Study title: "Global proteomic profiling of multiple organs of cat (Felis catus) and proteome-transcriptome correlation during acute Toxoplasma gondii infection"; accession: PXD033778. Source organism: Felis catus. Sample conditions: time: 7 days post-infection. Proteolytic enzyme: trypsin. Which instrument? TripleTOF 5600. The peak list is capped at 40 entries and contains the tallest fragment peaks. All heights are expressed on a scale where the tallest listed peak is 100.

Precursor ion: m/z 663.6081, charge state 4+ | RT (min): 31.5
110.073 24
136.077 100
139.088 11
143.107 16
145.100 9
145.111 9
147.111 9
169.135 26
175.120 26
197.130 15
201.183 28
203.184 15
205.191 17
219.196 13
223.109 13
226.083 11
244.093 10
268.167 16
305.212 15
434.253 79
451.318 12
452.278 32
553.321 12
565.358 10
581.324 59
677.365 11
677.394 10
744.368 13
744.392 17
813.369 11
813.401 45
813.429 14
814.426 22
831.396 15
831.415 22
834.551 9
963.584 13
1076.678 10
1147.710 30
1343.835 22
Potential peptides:
1) [iTRAQ8plex]-EFYSYANEPVAIENLK[iTRAQ8plex]R, 99%
Intensity explained: 64%
Backbone bonds with an ion: 11 of 16
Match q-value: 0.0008
Taxon: Felis catus
Observed mass: 2650.403 Da
Interpreted peaks: 136.077 [Imm-Y] | 169.135 [internal PV-CO] | 175.120 [y1] | 197.130 [internal PV] | 226.083 [internal NE-H2O] | 244.093 [internal NE] | 268.167 [internal PVA] | 305.212 [whole tag] | 434.253 [b1] | 553.321 [y12 3+] | 565.358 [y7-H2O 2+] | 581.324 [b2] | 744.392 [b3] | 813.401 [b4-H2O] | 831.415 [b4] | 834.551 [y4] | 963.584 [y5] | 1076.678 [y6] | 1147.710 [y7] | 1343.835 [y9]